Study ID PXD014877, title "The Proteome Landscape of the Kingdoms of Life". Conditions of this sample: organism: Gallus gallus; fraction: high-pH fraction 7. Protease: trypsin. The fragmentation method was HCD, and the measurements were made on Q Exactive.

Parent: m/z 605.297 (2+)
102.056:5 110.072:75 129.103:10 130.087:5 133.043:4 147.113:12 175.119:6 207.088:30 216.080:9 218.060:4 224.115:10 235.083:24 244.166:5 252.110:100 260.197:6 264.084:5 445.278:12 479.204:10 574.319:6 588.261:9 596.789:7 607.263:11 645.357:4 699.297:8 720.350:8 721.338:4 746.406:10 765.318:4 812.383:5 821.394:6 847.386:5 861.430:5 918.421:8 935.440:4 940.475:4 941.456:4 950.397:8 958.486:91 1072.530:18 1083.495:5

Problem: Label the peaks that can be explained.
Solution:
147.113,y_1 +K
260.197,y_2 +L
445.278,y_4 +GQ
574.319,y_5 +E
645.357,y_6 +A
746.406,y_7 +T
861.430,y_8 +D
958.486,y_9 +P
1072.530,y_10 +N
252.110,b_2 +HN
765.318,b_7
950.397,b_9 +GQ
129.103,y_1-H2O
130.087,y_1-NH3
940.475,y_9-H2O
941.456,y_9-NH3
235.083,b_2-NH3
224.115,a_2
596.789,precursor-NH3++
102.056,E immonium
110.072,H immonium

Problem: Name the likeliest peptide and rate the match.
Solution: HNPDTAEGQLK
Confidence: 0.99

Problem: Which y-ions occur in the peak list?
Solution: y1, y2, y4, y5, y6, y7, y8, y9 and y10.

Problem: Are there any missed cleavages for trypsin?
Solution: None present.

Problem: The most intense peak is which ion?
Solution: For m/z 252.110, the assignment is b_2: the first 2 residues (HN), charge 1+.